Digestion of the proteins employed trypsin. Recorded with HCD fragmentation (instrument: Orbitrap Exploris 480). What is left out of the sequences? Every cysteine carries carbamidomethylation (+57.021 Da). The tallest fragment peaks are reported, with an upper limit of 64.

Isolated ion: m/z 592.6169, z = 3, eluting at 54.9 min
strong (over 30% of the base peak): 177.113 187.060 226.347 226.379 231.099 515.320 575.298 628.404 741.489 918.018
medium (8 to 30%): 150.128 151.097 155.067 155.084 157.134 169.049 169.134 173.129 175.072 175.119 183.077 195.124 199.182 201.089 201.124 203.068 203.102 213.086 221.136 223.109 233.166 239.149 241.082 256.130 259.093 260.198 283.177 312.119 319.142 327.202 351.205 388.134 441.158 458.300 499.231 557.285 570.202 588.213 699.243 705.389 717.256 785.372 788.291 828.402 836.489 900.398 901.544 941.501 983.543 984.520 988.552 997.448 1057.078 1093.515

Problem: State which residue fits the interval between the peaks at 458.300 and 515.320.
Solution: The separation is 57.020, consistent with glycine (G) at residue mass 57.021.

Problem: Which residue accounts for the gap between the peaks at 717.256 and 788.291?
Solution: Taking the difference yields 71.035, in agreement with alanine (A), residue mass 71.037.

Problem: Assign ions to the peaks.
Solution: 183.08 is b2-H2O; 201.09 is b2; 221.14 is y4-NH3++; 256.13 is internal-GPT; 260.20 is y2; 312.12 is b3-H2O; 388.13 is internal-EEE; 441.16 is b4-H2O; 458.30 is y4; 515.32 is y5; 570.20 is b5-H2O; 588.21 is b5; 628.40 is y6; 699.24 is b6-H2O; 717.26 is b6; 741.49 is y7; 788.29 is b7; 988.55 is y9

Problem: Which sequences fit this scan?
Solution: EAEEEEASCLLGPTLK
Confidence: confident